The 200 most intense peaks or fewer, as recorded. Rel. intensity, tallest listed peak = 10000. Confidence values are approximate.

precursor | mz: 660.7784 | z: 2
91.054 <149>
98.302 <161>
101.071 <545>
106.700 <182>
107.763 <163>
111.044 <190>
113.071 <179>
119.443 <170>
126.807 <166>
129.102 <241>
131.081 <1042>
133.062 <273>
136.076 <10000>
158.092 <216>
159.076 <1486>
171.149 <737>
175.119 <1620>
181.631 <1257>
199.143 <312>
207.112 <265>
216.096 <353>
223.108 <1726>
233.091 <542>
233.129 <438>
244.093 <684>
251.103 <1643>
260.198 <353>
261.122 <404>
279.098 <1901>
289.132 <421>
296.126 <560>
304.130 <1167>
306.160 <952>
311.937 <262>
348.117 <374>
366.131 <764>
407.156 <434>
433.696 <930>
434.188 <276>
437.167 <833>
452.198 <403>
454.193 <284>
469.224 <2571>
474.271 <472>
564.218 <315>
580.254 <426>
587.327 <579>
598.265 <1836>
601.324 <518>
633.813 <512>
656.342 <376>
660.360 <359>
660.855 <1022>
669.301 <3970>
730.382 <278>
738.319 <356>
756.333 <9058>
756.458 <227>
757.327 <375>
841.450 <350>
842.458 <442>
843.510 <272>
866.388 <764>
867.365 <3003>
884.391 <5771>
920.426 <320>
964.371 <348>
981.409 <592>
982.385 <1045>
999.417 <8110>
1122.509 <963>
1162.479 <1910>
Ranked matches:
1. ASYDQSAEYMR, 99%
Molecular formula: C55H81N15O21S
Calculated mass: 1319.5452 Da
Precursor error: -2.2 ppm
Cleavages seen: 9 of 10
Measured neutral mass: 1319.542 Da
Cleavage: one end was not made by the enzyme
Fragment ions:
- 101.071: imm Q
- 131.081: a2
- 136.076: imm Y
- 158.092: y1-NH3
- 159.076: b2
- 175.119: y1
- 216.096: internal-QS
- 223.108: internal-SY-CO
- 233.091: internal-SY-H2O
- 244.093: internal-DQ
- 251.103: internal-SY
- 279.098: internal-YD
- 289.132: y2-NH3
- 304.130: b3-H2O
- 306.160: y2
- 348.117: internal-SYD-H2O
- 366.131: internal-SYD
- 407.156: internal-YDQ
- 433.696: y7-H2O^2+
- 434.188: y7-NH3^2+
- 437.167: b4
- 452.198: y3-NH3
- 469.224: y3
- 580.254: y4-H2O
- 598.265: y4
- 669.301: y5
- 738.319: y6-H2O
- 756.333: y6
- 866.388: y7-H2O
- 867.365: y7-NH3
- 884.391: y7
- 981.409: y8-H2O
- 982.385: y8-NH3
- 999.417: y8
- 1162.479: y9

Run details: This sample is of Arabidopsis thaliana origin. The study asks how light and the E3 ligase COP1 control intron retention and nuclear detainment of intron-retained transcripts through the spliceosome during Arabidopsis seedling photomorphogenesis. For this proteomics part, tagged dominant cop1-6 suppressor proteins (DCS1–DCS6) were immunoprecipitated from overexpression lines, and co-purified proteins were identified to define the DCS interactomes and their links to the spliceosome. Sample conditions: genotype: DCS1 overexpression (YFP tag); treatment: immunoprecipitation bait DCS1 (YFP tag). Digestion enzyme: trypsin. Peptides were fragmented with HCD and the spectra were recorded on Orbitrap Fusion.